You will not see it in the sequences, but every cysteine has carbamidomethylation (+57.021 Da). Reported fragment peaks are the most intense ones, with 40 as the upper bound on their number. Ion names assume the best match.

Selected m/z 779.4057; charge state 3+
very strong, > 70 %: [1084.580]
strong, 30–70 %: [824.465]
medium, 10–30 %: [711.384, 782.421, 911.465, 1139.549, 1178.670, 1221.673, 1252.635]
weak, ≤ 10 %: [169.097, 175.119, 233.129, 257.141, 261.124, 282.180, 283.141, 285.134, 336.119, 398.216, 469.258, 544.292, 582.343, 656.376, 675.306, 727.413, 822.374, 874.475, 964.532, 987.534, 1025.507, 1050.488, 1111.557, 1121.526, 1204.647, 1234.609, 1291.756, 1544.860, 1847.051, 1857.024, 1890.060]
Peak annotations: y1 +R at 175.119 | y6 at 656.376 | y7 +A at 727.413 | y8 +P at 824.465 | y9 +Y at 987.534 | y10 +P at 1084.580 | b2 +HF at 285.134 | b3 +L at 398.216 | b4 +A at 469.258 | b5 +L at 582.343 | b6 +E at 711.384 | b7 +A at 782.421 | b8 +E at 911.465 | b9 +N at 1025.507 | b10 +N at 1139.549 | b11 +L at 1252.635 | a2 at 257.141 | a10 at 1111.557 | internal-PA at 169.097 | internal-PY-CO at 233.129 | internal-PY at 261.124 | internal-PAL at 282.180
Plausible peptides:
  HFLALEAENNLPYPALPEAAR (confidence 0.99)
Modified residues: none; Elemental formula: C107H162N28O31; Theoretical neutral mass: 2335.1961 Da; Error: -0.3 ppm; Backbone bonds with an ion: 15 of 20; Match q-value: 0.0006; Precursor neutral mass: 2335.195 Da

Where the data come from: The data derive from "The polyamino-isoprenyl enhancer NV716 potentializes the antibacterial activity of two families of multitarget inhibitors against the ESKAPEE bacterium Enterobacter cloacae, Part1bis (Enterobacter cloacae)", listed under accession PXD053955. Taxon: Enterobacter cloacae. Experimental condition: strain: ATCC 23355; material: cell lysate; extract: streptavidin enrichment of click-labelled proteins. Protease used: trypsin. Acquisition instrument: Q Exactive Plus. Processing: isotope clusters collapsed and converted to charge 1; other peaks left as measured.